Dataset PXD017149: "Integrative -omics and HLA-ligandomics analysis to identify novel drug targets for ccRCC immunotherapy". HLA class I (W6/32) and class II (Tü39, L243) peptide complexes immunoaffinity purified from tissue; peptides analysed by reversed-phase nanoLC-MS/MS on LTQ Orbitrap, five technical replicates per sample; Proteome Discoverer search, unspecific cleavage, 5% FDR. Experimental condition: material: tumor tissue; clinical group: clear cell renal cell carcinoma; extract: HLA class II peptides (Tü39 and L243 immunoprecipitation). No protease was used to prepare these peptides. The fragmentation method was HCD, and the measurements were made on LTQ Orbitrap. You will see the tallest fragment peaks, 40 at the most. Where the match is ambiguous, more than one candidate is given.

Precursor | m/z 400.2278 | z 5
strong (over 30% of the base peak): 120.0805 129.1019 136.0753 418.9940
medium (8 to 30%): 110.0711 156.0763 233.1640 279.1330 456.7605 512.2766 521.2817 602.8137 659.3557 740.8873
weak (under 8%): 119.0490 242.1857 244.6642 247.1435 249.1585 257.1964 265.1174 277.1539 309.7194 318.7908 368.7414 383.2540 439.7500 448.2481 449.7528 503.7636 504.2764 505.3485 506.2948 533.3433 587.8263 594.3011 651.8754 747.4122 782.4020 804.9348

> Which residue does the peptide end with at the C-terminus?
It is tyrosine (Y).

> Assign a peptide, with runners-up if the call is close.
FLKKYLYEIARRHPY - firm

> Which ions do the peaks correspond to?
y2	279.1330
y7^2	456.7605
y8^2	521.2817
y9^2	602.8137
y10^2	659.3557
y11^2	740.8873
y12^2	804.9348
y6-17	782.4020
y7-17^2	448.2481
y8-18^2	512.2766
y9-17^2	594.3011
a2	233.1640
internal-LK	242.1857
internal-YL-28	249.1585
internal-KK	257.1964
internal-YL	277.1539
internal-LKKY	533.3433
immonium H	110.0711
immonium F	120.0805
immonium Y	136.0753

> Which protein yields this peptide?
Albumin (ALB, P02768), residues 158 to 172.

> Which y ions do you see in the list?
y2, y7, y8, y9, y10, y11 and y12.